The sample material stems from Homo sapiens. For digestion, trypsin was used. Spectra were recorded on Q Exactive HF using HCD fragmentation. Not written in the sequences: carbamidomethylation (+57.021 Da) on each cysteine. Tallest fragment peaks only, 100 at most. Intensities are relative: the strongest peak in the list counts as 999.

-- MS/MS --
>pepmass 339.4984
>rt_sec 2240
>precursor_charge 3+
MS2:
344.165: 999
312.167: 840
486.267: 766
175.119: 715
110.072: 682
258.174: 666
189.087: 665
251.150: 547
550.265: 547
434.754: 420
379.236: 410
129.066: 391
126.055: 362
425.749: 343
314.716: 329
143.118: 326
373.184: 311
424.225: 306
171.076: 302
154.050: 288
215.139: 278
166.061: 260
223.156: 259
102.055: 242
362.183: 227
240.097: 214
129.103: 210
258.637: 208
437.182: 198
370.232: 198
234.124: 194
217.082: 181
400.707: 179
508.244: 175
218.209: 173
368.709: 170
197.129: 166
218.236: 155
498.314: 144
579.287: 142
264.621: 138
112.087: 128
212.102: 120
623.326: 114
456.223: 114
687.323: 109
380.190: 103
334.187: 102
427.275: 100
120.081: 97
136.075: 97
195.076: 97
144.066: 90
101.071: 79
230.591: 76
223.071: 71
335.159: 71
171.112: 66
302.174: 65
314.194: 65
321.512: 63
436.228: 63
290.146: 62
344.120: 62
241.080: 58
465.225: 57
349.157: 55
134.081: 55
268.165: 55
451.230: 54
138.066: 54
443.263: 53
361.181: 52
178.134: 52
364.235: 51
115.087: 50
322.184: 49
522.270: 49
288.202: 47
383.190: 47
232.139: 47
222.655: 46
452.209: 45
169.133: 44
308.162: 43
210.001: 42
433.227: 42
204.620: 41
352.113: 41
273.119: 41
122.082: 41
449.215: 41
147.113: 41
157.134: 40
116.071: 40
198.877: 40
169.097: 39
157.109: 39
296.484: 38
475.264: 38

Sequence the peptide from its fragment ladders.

Neutral precursor mass: 1015.473 Da, from m/z 339.4984 at charge 3+.

y series from the C-terminal end, starting value H2O + H+ (19.018):
y1 175.119: +156.101 = R
y2 290.146: +115.027 = D
y3 437.182: +147.036 = M(+15.99)
y4 550.265: +113.083 = L/I
y5 687.323: +137.058 = H
From the last y ion up to MH+: 329.16 = unidentified residues

Together the steps give [329.16 Da]HLM(ox)DR, with each open stretch written as its mass. I and L are not distinguished.

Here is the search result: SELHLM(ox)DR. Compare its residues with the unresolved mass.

329.16: SEL, 329.159 by calculation
Calculated mass 1015.476 Da; observed 1015.473 Da.

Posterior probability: 0.99
Matched peaks: [(102.055, "immonium E"), (110.072, "immonium H"), (112.087, "immonium R-NH3"), (157.109, "y(1)-H2O"), (175.119, "y(1)"), (189.087, "a(2)"), (217.082, "b(2)"), (273.119, "y(2)-NH3"), (290.146, "y(2)"), (302.174, "a(3)"), (312.167, "y(5)-CH4SO++"), (335.159, "y(5)-H2O++"), (344.165, "y(5)++"), (362.183, "int ELH-H2O"), (364.235, "int LHL"), (368.709, "y(6)-CH4SO++"), (373.184, "y(3)-CH4SO"), (380.190, "int ELH"), (400.707, "y(6)++"), (433.227, "y(7)-CH4SO++"), (437.182, "y(3)"), (449.215, "b(4)-H2O"), (456.223, "y(7)-H2O++"), (465.225, "y(7)++"), (486.267, "y(4)-CH4SO"), (550.265, "y(4)"), (623.326, "y(5)-CH4SO"), (687.323, "y(5)")]